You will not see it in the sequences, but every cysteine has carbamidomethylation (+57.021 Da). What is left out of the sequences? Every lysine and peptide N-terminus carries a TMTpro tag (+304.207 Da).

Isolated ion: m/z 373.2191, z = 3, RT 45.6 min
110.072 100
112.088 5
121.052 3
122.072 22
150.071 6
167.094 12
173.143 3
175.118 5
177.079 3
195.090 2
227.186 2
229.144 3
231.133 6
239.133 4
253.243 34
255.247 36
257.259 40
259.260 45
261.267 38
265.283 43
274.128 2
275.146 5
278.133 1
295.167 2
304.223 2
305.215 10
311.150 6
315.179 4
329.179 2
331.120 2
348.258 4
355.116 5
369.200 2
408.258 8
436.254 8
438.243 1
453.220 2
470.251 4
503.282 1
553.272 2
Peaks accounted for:
y1 +R 175.12
y3 +GH 369.20
y4 +T 470.25
b1 +M 436.25
y4-NH3 453.22
a1 408.26
imm H 110.07
imm R-NH3 112.09
tag ion 305.22
Ranked matches:
1) MIVTGHR - 95%
PTMs: only the fixed ones
Calculated monoisotopic mass: 1116.6398 Da
Precursor mass error: -3.9 ppm
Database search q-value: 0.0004
Order not shown by the fragments: I2-V3, G5-H6

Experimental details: organism=Cricetulus griseus. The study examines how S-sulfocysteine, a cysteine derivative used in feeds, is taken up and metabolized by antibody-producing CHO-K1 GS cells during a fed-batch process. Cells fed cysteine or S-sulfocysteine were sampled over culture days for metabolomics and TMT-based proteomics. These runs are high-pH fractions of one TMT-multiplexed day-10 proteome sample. Sample details: run type: fraction series; strain: CHO-K1 GS; material: cells; extract: tryptic peptides, high pH reversed-phase fraction; fraction: fraction 4. Proteolysis was carried out with trypsin. What were the spectra measured on? timsTOF Pro.